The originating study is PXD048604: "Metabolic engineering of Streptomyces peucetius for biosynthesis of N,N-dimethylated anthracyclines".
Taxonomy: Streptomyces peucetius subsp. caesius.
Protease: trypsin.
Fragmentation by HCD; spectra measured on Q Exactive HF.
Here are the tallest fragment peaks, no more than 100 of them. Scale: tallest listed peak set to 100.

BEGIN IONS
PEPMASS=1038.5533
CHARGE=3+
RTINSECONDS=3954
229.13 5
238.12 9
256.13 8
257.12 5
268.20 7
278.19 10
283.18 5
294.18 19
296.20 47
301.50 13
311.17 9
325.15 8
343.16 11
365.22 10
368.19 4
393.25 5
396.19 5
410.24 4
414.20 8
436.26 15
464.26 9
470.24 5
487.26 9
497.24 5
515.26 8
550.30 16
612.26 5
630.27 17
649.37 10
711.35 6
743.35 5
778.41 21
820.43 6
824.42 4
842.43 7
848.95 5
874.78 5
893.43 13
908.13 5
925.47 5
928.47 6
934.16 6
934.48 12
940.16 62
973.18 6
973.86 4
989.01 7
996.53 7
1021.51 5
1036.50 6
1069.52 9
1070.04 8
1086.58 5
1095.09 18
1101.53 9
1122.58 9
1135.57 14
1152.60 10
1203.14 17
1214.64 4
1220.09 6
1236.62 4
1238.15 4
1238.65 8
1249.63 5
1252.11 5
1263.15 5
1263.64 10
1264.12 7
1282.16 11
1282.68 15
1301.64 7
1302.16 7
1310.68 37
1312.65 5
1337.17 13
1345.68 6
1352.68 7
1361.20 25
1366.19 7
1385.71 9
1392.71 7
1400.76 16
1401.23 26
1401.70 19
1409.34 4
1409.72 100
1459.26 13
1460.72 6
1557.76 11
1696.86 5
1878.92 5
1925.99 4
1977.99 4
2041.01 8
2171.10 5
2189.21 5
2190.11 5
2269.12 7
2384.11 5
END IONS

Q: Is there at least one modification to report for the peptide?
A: No, nothing to report.

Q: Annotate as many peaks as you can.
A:
* 1409.72 = y26++
* 940.16 = y26+++
* 296.20 = b3
* 1310.68 = y24++
* 1401.23 = y26-NH3++
* 1361.20 = y25++
* 778.41 = y7
* 294.18 = y2
* 1401.70 = b27-H2O++
* 1095.09 = y19++
* 1203.14 = y21++
* 550.30 = y5
* 1282.68 = b24++
* 436.26 = y4
* 1459.26 = y27++
* 893.43 = y8
* 1282.16 = y23++
* 343.16 = int. EVN
* 1152.60 = y20++
* 649.37 = y6
* 278.19 = b3-H2O
* 365.22 = y3
* 238.12 = int. PTG-H2O
* 1122.58 = y10
* 414.20 = int. EVNA
* 256.13 = int. PTG
* 1238.65 = y22++
* 325.15 = int. EVN-H2O
* 1302.16 = y24-NH3++
* 1366.19 = b26-H2O++
* 989.01 = y17++
* 1352.68 = y25-NH3++
* 268.20 = a3
* 996.53 = b19++
* 973.18 = y27+++
* 257.12 = int. NAA
* 393.25 = b4
* 1086.58 = y19-NH3++
* 2189.21 = y19
* 925.47 = b10

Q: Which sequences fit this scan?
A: VPVPTGSATDLVVELEREVTKDEVNAAFK
Estimated confidence: 99%